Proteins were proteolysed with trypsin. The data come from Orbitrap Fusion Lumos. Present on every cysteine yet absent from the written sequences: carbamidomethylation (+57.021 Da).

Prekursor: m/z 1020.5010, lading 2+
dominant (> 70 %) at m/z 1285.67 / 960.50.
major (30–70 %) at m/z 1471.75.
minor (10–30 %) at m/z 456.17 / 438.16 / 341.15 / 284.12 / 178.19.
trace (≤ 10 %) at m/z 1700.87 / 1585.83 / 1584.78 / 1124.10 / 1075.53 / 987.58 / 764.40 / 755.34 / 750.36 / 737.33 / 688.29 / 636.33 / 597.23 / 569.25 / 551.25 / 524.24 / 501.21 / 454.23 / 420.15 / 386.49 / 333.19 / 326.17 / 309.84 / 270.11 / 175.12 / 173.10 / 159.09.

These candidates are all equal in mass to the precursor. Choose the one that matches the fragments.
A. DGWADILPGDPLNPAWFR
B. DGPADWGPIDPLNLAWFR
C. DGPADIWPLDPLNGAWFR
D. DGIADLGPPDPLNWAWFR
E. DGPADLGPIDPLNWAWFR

Answer: C
The b and y ion matches total 1 for A, 4 for B, 12 for C, 1 for D and 6 for E.

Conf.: 99%
Marked peaks: 175.12 is y1, 636.33 is y5, 750.36 is y6, 960.50 is y8, 1075.53 is y9, 1285.67 is y11, 1471.75 is y12, 270.11 is b3, 341.15 is b4, 456.17 is b5, 569.25 is b6, 755.34 is b7, 438.16 is b5-18, 551.25 is b6-18, 737.33 is b7-18, 284.12 is int PAD, 326.17 is int PLD, 159.09 is W immonium